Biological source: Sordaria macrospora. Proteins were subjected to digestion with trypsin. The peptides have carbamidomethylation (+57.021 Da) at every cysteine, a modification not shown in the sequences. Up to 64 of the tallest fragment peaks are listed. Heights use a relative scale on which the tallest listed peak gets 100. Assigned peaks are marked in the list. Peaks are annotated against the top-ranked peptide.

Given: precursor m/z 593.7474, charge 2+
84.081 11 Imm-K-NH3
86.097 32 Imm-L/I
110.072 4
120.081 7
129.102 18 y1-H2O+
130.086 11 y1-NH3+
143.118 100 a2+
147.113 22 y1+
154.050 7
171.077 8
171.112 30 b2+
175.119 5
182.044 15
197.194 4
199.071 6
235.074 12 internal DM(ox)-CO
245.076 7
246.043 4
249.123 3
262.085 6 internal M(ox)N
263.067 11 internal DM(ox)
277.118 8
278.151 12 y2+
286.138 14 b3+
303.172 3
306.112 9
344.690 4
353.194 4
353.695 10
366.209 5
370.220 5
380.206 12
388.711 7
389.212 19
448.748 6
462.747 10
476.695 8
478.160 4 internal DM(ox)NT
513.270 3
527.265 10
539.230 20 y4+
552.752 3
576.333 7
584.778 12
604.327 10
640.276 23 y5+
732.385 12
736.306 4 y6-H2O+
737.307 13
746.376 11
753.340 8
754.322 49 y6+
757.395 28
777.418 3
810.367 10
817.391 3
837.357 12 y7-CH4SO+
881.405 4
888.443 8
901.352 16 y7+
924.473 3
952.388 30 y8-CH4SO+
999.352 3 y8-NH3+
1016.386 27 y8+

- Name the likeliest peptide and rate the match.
  GLDM(ox)NTCTMK
Probability correct: 0.99
Close rivals: none found

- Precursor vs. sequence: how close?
  theoretical_mz=593.7487; error=-2.2 ppm.

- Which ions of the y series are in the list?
  y1, y2, y4, y5, y6, y7 and y8.